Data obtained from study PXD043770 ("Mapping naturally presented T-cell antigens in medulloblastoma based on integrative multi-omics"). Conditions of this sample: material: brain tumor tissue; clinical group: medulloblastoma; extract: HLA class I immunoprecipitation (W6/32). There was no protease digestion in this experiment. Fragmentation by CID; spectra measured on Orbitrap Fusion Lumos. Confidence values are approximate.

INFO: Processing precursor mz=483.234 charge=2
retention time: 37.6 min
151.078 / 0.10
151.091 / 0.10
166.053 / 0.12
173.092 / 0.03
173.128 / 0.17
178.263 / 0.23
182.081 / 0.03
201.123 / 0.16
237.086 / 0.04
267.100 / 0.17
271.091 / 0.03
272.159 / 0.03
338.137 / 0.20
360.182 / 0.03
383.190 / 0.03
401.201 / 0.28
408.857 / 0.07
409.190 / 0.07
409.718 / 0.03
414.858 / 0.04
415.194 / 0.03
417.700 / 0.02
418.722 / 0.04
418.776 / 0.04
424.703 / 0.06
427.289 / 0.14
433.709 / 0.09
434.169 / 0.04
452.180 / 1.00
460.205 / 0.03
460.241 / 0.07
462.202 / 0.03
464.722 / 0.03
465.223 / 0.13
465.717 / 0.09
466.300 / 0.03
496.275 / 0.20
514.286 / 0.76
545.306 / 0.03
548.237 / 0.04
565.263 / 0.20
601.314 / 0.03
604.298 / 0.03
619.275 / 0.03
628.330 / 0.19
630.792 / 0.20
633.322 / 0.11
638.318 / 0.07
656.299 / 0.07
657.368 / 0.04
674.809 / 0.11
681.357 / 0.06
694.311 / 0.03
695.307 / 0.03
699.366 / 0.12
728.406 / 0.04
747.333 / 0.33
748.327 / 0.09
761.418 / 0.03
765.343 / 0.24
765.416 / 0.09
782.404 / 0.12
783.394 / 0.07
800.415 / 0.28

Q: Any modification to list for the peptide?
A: The answer is yes: oxidation on M9.

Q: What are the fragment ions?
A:
m/z 166.053: y1
m/z 267.100: y2
m/z 338.137: y3
m/z 452.180: y4
m/z 565.263: y5
m/z 694.311: y6
m/z 765.343: y7
m/z 201.123: b2
m/z 272.159: b3
m/z 401.201: b4
m/z 514.286: b5
m/z 628.330: b6
m/z 699.366: b7
m/z 800.415: b8
m/z 434.169: y4-H2O
m/z 548.237: y5-NH3
m/z 747.333: y7-H2O
m/z 383.190: b4-H2O
m/z 496.275: b5-H2O
m/z 681.357: b7-H2O
m/z 782.404: b8-H2O
m/z 783.394: b8-NH3
m/z 173.128: a2
m/z 173.092: AT internal

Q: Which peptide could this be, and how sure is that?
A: TVAEINATM(+15.99)
How sure: 99%

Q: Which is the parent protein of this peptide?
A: Septin-11 (SEPTIN11, Q9NVA2), residues 220 to 228.

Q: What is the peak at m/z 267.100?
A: At m/z 267.100 the ion is y2, which denotes the last 2 residues (TM), charge 1+.

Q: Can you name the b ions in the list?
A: b2, b3, b4, b5, b6, b7 and b8.

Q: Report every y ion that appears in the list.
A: y1, y2, y3, y4, y5, y6 and y7.